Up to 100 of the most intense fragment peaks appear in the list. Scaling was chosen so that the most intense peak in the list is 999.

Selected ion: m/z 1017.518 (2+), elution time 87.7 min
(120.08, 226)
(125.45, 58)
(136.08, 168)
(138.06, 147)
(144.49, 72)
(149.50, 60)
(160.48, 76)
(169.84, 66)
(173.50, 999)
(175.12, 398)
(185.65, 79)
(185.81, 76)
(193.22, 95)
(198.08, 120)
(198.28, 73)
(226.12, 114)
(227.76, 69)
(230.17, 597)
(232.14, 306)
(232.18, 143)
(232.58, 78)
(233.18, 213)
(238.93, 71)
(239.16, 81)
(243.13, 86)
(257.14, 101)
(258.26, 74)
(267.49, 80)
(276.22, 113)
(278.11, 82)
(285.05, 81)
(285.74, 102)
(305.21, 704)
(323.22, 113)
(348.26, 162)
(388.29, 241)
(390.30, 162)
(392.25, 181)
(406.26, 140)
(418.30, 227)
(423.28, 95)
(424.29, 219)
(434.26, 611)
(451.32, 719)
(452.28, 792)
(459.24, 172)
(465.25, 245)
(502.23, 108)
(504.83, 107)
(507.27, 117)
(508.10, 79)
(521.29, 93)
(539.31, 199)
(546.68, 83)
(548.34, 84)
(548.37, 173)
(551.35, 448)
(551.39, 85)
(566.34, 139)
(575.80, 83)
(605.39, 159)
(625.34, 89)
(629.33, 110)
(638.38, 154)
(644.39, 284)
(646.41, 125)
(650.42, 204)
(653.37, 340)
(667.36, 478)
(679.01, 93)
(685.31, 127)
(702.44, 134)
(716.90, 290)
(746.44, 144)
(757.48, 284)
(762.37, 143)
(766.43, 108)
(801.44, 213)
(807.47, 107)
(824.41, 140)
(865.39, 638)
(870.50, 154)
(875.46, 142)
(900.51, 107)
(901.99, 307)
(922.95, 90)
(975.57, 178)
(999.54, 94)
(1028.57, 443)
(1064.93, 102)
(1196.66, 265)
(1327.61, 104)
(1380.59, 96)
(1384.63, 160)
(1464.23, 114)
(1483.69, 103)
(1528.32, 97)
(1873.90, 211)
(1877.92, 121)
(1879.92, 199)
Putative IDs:
1. (tmtpro)-FVVGYALDYNEHFR - 0.99
Chemical formula: C90[13C]7H137N21[15N]2O25 | Monoisotopic mass: 2033.0332 Da | Residues the ladder does not order: A6-D8, Y9-E11, H12-F13
Matched peaks:
175.12	y1
459.24	y3
865.39	y6
1327.61	y10
1384.63	y11
1483.69	y12
452.28	b1
551.35	b2
650.42	b3
870.50	b5
685.31	y5-NH3
424.29	a1
120.08	Imm-F
136.08	Imm-Y
305.21	tag ion

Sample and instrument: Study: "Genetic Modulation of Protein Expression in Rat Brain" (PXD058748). The sample was sourced from Rattus norvegicus. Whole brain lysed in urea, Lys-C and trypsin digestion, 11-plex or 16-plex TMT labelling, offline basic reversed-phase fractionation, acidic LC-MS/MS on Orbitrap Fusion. The sample: material: whole brain. Protein cleavage by trypsin. The peptide ions were fragmented by HCD; the mass spectrometer was Orbitrap Fusion.